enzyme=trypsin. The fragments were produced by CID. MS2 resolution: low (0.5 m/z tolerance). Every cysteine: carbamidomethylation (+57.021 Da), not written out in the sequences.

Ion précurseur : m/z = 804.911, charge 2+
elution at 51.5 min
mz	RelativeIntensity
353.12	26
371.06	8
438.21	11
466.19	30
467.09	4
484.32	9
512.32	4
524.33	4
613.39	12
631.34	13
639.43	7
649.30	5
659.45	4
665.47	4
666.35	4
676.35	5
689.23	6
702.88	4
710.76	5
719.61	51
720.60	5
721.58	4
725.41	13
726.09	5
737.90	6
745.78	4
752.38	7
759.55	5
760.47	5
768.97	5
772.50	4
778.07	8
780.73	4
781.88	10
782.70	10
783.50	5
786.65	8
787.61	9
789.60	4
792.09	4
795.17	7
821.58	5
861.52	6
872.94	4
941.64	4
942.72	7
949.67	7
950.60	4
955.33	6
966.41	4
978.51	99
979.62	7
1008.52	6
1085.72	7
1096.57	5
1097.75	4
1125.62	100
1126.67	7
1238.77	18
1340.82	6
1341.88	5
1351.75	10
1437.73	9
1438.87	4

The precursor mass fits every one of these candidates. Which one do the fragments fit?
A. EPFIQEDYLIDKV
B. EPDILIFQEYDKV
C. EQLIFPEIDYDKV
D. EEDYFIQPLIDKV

Choice C (EQLIFPEIDYDKV).

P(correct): 99%
Annotated peaks:
y9: 1125.62
y8: 978.51
b4-H2O: 466.19
b3-H2O: 353.12
y10: 1238.77
b5: 631.34
b5-H2O: 613.39
y11: 1351.75
b4: 484.32
y9 iso1: 1126.67
y6: 752.38
y5: 639.43
b9: 1085.72
y8 iso1: 979.62
y11 2+: 676.35
b4-H2O iso1: 467.09
y4: 524.33